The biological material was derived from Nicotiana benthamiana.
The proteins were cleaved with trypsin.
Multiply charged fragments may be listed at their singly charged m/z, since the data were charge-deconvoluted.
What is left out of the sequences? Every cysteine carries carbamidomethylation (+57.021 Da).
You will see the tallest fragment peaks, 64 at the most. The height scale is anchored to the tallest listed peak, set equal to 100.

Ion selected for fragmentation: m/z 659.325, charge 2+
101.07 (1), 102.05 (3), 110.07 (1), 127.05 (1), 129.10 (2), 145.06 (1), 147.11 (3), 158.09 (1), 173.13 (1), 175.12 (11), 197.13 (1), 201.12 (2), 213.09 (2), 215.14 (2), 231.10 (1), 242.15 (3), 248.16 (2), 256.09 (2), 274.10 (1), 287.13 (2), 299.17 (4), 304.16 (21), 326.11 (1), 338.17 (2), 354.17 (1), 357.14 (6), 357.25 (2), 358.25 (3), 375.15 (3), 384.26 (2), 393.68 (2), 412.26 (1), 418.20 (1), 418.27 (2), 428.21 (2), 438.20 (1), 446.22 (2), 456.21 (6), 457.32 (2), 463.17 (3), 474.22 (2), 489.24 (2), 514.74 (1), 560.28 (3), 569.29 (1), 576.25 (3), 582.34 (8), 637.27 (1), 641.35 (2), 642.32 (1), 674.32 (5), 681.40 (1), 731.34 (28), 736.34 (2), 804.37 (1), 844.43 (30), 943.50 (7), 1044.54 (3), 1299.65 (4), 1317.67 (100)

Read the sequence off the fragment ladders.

With a charge of 2+, the precursor at m/z 659.325 amounts to 1316.635 Da as a neutral molecule.

Start at 19.018 (water plus a proton) and follow the y series from the C-terminus:
y1 175.12: +156.10 = R
y2 304.16: +129.04 = E
y3 418.20: +114.04 = N
y4 489.24: +71.04 = A
y5 560.28: +71.04 = A
y6 674.32: +114.04 = N
y7 731.34: +57.02 = G
y8 844.43: +113.09 = L/I
y9 943.50: +99.07 = V
y10 1044.54: +101.04 = T
Delta (MH+ - last y): 273.10 = perhaps C(+57.02) + L/I, or S + W (order unknown)

We read the b series from the N-terminus, starting from a proton (1.007):
b2 145.06: +144.05 = perhaps G + S (order unknown)
b3 274.10: +129.04 = E
b4 375.15: +101.05 = T
b5 474.22: +99.07 = V

These singly charged ions give only part of the sequence: <gap 144.05>ETVLGNAANER. L is written for L/I.

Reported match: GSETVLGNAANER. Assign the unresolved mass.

The gap of 144.05 is GS, calculated 144.053.
Total: 1316.632 Da calculated, 1316.635 Da from the precursor.

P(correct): 0.99
Fragment matches: y1 175.12, y2 304.16, y3 418.20, y4 489.24, y5 560.28, y6 674.32, y7 731.34, y8 844.43, y9 943.50, y10 1044.54, b2 145.06, b3 274.10, b4 375.15, b5 474.22, y1-NH3 158.09, y2-NH3 287.13, b2-H2O 127.05, b3-H2O 256.09, b4-H2O 357.14, b5-H2O 456.21, b6-H2O 569.29, a5 446.22, int. TV-CO 173.13, int. TV 201.12, int. ET-H2O 213.09, int. ET 231.10, imm E 102.05